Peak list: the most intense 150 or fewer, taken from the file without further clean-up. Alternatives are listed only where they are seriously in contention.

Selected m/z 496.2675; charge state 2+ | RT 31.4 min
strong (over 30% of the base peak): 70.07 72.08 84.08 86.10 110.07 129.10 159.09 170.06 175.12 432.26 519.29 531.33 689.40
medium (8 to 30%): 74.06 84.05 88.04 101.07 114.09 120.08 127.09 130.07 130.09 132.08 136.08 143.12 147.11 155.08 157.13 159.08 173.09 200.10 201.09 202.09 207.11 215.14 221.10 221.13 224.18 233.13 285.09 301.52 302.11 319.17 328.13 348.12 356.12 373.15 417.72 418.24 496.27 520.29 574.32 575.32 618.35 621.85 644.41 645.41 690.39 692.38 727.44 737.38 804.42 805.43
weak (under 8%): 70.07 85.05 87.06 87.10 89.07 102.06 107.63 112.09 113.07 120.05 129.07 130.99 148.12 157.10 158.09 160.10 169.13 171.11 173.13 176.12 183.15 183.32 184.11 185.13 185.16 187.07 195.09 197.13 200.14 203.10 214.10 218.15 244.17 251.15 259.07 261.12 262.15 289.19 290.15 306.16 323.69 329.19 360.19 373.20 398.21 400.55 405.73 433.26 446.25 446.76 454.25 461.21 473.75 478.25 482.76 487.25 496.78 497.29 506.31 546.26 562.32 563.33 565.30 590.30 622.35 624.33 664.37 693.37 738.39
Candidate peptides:
1) [+42.0106]-M[+15.9949]SALIDKR, tentative, 60%
2) VGPYGLDAAK at M+1, doubtful, 15%
More than one sequence is compatible with the scan.
Observed mass: 990.520 Da
Ion assignments (first sequence): 84.08: Imm-K-NH3, 86.10: Imm-L/I, 87.10: Imm-L/I M+1, 88.04: Imm-D, 112.09: Imm-R-NH3, 158.09: y1-NH3, 175.12: y1, 176.12: y1 M+1, 259.07: b2-H2O, 348.12: b3, 418.24: y3, 461.21: b4, 531.33: y4, 644.41: y5, 645.41: y5 M+1

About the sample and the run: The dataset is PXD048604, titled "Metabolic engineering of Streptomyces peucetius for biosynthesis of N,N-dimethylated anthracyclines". Origin (species): Streptomyces peucetius subsp. caesius. The proteins underwent trypsin digestion. Run on Q Exactive HF, fragmented with HCD.